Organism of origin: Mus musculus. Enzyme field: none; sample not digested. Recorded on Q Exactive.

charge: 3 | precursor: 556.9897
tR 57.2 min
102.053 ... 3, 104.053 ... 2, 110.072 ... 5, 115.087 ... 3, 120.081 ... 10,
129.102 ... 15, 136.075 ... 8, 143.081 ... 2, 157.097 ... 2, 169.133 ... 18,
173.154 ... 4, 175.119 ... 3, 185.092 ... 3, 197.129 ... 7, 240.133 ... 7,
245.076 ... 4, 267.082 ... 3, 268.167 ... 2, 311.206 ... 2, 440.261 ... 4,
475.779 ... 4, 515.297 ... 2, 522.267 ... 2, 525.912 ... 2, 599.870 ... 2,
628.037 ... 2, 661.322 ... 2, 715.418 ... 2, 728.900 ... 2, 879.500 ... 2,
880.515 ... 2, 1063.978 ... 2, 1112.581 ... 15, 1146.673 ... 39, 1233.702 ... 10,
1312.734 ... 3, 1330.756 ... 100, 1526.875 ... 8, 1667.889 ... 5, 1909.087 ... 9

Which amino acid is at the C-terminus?
Arginine (R)

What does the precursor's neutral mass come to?
It is 1667.947 Da, since (m/z − 1.00728) × 3 gives that value.

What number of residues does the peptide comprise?
The peptide has 17 residues.

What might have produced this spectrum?
AAPVPSPVAPAPVPSRR, 99%

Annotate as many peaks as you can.
y13 = 1330.76, y11 = 1146.67, internal-PV-CO = 169.13, y12 = 1233.70, y15 = 1526.88, b3 = 240.13, internal-PV = 197.13, y8^2+ = 440.26, y9^2+ = 475.78, internal-PS = 185.09, y13-H2O = 1312.73, a2 = 115.09, y1 = 175.12, y14^2+ = 715.42, internal-APV = 268.17, internal-PS-CO = 157.10, b2 = 143.08

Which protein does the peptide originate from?
Jupiter microtubule associated homolog 1 (Jpt1, P97825), residues 126 to 142.

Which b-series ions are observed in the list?
b2 and b3.

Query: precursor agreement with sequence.
Referenced to the computed m/z of 556.9897, the error is +0.1 ppm.